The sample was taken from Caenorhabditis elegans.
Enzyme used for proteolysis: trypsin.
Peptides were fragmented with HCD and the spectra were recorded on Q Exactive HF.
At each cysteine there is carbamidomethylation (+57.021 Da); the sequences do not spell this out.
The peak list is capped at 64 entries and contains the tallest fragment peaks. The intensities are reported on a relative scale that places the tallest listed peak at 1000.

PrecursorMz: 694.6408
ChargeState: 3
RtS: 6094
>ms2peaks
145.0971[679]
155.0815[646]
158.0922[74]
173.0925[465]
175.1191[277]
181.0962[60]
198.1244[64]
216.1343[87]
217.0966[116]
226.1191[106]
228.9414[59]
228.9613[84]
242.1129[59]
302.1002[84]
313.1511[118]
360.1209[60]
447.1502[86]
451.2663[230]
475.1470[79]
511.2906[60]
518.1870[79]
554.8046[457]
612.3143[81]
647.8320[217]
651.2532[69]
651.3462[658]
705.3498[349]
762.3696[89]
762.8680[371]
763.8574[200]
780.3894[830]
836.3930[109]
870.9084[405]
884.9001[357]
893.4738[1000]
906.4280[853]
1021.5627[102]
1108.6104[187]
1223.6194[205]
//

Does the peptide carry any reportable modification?
Yes. To be listed: phosphorylation on S4.

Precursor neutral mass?
First m/z − 1.00728, then × 3: 2080.901 Da.

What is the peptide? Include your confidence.
ATAS[Phospho]FDDADSKLEAEYIR [99%]

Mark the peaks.
175.1191 y1 +R, 451.2663 y3 +YI, 651.3462 y5 +AE, 780.3894 y6 +E, 893.4738 y7 +L, 1021.5627 y8 +K, 511.2906 y8^2+, 1108.6104 y9 +S, 554.8046 y9^2+, 1223.6194 y10 +D, 612.3143 y10^2+, 647.8320 y11^2+ +A, 705.3498 y12^2+ +D, 762.8680 y13^2+ +D, 836.3930 y14^2+ +F, 173.0925 b2 +AT, 158.0922 y1-NH3, 762.3696 y6-H2O, 870.9084 y15-H3PO4^2+, 906.4280 y16-H3PO4^2+, 155.0815 b2-H2O, 226.1191 b3-H2O, 313.1511 b4-H3PO4, 145.0971 a2, 216.1343 a3, 302.1002 internal-DDA